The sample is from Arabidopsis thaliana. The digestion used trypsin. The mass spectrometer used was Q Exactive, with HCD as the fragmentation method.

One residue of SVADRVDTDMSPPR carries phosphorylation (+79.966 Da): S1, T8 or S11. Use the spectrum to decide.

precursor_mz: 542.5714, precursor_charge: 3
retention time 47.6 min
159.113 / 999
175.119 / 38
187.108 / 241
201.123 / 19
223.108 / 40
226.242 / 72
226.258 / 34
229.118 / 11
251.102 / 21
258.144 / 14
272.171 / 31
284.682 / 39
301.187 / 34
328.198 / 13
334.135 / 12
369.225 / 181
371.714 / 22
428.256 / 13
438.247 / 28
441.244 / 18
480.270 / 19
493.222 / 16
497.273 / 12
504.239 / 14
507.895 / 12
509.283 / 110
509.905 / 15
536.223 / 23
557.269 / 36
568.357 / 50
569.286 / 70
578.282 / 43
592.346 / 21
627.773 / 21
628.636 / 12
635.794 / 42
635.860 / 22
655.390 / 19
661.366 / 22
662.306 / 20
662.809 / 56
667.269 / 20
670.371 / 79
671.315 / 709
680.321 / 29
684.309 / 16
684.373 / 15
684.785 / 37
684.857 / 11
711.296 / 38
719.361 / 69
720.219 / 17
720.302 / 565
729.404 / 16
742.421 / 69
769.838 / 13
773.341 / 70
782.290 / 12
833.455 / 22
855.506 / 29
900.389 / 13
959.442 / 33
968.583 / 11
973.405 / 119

The modified residue is S11: SVADRVDTDMS[Phospho]PPR. y_4 at 536.223, y_5 at 667.269 and b_9 at 959.442 can be matched with the modification on S11, but not with it on T8. Take b_2 at 187.108, y_11++ at 684.785 and y_12++ at 720.302: this evidence fits S11 and not S1.

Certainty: confident, 99%
Annotation: a_2 = 159.113, y_12-H3PO4++ = 671.315, y_12++ = 720.302, b_2 = 187.108, y_3 = 369.225, y_5-H3PO4 = 569.286, y_10-H3PO4++ = 578.282, y_11-H3PO4++ = 635.794, y_1 = 175.119, y_12-H2O++ = 711.296, y_11++ = 684.785, b_9 = 959.442, y_2 = 272.171, y_4-H3PO4 = 438.247, y_4 = 536.223, y_5 = 667.269, y_6-H3PO4 = 684.309, b_3 = 258.144, y_13++ = 769.838, y_8-H3PO4 = 900.389, y_5++ = 334.135, y_6 = 782.290